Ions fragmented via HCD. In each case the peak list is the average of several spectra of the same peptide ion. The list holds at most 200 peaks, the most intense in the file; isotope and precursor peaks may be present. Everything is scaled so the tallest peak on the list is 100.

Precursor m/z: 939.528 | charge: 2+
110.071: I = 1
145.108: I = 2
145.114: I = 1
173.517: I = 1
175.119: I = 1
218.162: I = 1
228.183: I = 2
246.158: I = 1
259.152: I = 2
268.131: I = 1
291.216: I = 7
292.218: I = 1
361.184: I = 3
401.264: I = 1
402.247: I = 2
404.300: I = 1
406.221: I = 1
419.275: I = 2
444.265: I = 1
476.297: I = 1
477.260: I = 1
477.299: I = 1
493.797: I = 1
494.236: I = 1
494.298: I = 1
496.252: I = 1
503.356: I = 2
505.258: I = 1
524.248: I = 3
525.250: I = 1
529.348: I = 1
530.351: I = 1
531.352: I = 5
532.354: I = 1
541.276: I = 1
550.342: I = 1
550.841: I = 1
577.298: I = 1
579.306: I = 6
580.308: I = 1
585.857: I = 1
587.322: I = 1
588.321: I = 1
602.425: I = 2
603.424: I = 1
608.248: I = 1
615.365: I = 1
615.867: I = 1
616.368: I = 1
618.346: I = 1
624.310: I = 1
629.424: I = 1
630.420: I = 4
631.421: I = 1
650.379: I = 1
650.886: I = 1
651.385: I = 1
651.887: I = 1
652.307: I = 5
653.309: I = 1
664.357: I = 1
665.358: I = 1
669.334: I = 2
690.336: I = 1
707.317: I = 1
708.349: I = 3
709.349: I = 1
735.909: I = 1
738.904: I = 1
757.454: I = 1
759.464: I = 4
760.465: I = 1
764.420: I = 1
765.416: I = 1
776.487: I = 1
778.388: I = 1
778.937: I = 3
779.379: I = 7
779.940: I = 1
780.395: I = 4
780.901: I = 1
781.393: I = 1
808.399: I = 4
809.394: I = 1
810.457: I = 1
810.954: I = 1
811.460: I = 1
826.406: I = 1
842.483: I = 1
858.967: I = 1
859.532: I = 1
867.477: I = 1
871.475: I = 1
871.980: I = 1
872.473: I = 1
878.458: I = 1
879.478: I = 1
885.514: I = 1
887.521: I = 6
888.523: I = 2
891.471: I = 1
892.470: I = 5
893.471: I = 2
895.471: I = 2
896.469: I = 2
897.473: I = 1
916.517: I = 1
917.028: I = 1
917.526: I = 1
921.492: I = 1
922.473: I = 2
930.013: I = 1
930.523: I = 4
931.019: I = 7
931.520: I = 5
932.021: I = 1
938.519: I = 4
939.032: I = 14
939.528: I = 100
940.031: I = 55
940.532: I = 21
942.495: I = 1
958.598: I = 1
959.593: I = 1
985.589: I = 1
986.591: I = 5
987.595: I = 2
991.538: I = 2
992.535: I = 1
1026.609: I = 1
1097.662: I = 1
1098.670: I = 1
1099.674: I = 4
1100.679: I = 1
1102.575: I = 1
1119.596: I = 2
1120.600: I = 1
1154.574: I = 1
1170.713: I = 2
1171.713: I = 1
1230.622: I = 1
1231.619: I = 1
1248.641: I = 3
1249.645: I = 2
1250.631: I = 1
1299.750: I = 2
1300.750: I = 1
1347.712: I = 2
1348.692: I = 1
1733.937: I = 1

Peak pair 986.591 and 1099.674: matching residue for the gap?
The gap equals 113.083 and corresponds to leucine or isoleucine (L/I), which has a residue mass of 113.084.

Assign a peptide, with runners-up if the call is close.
{"(itraq4)-NK(itraq4)VEQVIAEC(cam)QK(itraq4)": "99%"}

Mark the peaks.
145.108	tag ion
259.152	b1
291.216	y1
292.218	y1 13C
401.264	y2-H2O
402.247	y2-NH3
419.275	y2
493.797	b6++
494.298	b6++ 13C
503.356	a2
531.352	b2
532.354	b2 13C
550.342	b7++
550.841	b7++ 13C
579.306	y3
580.308	y3 13C
585.857	b8++
602.425	a3
603.424	a3 13C
630.420	b3
631.421	b3 13C
650.379	b9++
650.886	b9++ 13C
651.385	b9++ 13C2
651.887	b9++ 13C3
665.358	y10-H2O++
690.336	y4-H2O
708.349	y4
709.349	y4 13C
759.464	b4
760.465	b4 13C
779.379	y5
780.395	y5 13C
781.393	y5 13C2
810.457	y11++
810.954	y11++ 13C
811.460	y11++ 13C2
859.532	a5
887.521	b5
888.523	b5 13C
892.470	y6
893.471	y6 13C
930.523	p-H2O++
931.019	p-NH3++
931.520	p-NH3++ 13C
932.021	p-NH3++ 13C2
939.528	p++
940.031	p++ 13C
940.532	p++ 13C2
958.598	a6
959.593	a6 13C
986.591	b6
987.595	b6 13C
991.538	y7
992.535	y7 13C
1099.674	b7
1100.679	b7 13C
1102.575	y8-NH3
1119.596	y8
1120.600	y8 13C
1170.713	b8
1171.713	b8 13C
1230.622	y9-H2O
1231.619	y9-H2O 13C
1248.641	y9
1249.645	y9 13C
1250.631	y9 13C2
1299.750	b9
1300.750	b9 13C
1347.712	y10

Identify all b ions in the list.
b1, b2, b3, b4, b5, b6, b7, b8 and b9.

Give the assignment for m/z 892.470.
Ion: y6. m/z: 892.470. Corresponds to the last 6 residues (IAECQK), charge 1+.

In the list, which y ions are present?
y1, y2, y3, y4, y5, y6, y7, y8, y9, y10 and y11.